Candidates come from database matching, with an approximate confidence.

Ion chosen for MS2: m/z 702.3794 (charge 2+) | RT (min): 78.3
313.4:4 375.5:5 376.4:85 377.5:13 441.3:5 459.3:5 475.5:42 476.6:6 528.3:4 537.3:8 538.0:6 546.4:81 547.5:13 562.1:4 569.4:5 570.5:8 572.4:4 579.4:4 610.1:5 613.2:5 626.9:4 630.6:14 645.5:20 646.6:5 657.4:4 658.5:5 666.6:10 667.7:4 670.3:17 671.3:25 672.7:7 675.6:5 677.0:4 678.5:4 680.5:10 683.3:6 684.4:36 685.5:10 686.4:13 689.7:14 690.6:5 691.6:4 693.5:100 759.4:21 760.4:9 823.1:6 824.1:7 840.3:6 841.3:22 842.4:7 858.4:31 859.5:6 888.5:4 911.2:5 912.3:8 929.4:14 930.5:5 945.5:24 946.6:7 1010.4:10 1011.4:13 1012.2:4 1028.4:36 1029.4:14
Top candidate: GSWQGENVAVK[+229.1629] (secure)
Modifications: a TMT 6/10/11-plex tag on K11
Molecular formula: C59[13C]4H99N16[15N]O19
Calculated monoisotopic mass: 1402.7408 Da
Error: +2.5 ppm
Precursor neutral mass: 1402.744 Da
Order taken from the database: G1-S2, W3-Q4, E6-N7
What each peak is:
313.4 4 ?
375.5 5 ?
376.4 85 y1
377.5 13 y1 13C
441.3 5 b4-18
459.3 5 b4
475.5 42 y2
476.6 6 y2 13C
528.3 4 ?
537.3 8 ?
538.0 6 ?
546.4 81 y3
547.5 13 y3 13C
562.1 4 ?
569.4 5 ?
570.5 8 ?
572.4 4 ?
579.4 4 ?
610.1 5 ?
613.2 5 ?
626.9 4 ?
630.6 14 y9(2+)
645.5 20 y4
646.6 5 y4 13C
657.4 4 ?
658.5 5 ?
666.6 10 ?
667.7 4 ?
670.3 17 ?
671.3 25 ?
672.7 7 ?
675.6 5 ?
677.0 4 ?
678.5 4 ?
680.5 10 ?
683.3 6 ?
684.4 36 ?
685.5 10 ?
686.4 13 ?
689.7 14 ?
690.6 5 ?
691.6 4 ?
693.5 100 precursor-18(2+)
759.4 21 b7 or y5
760.4 9 ?
823.1 6 ?
824.1 7 ?
840.3 6 ?
841.3 22 b8-17
842.4 7 b8-17 13C
858.4 31 b8
859.5 6 b8 13C
888.5 4 y6
911.2 5 ?
912.3 8 ?
929.4 14 b9
930.5 5 b9 13C
945.5 24 y7
946.6 7 y7 13C
1010.4 10 b10-18
1011.4 13 b10-17
1012.2 4 ?
1028.4 36 b10
1029.4 14 b10 13C

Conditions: The sample analysed here came from Mus musculus. The study looks for cell-surface interaction partners of the glycan binding protein galectin-1 in mouse myoblasts, since these interactions influence myogenic differentiation. A proximity labeling (APEX) galectin-1 construct biotinylated nearby proteins, which were enriched on streptavidin and quantified by TMT-multiplexed LC-MS/MS. Sample details: strain: C2C12; material: myoblast cells; treatment: APEX-galectin-1 proximity labeling; extract: streptavidin enrichment of biotinylated proteins. Proteolysis was carried out with trypsin. Mass spectrometer Orbitrap Fusion, fragmentation CID. Fragment m/z values are accurate only to about 0.5.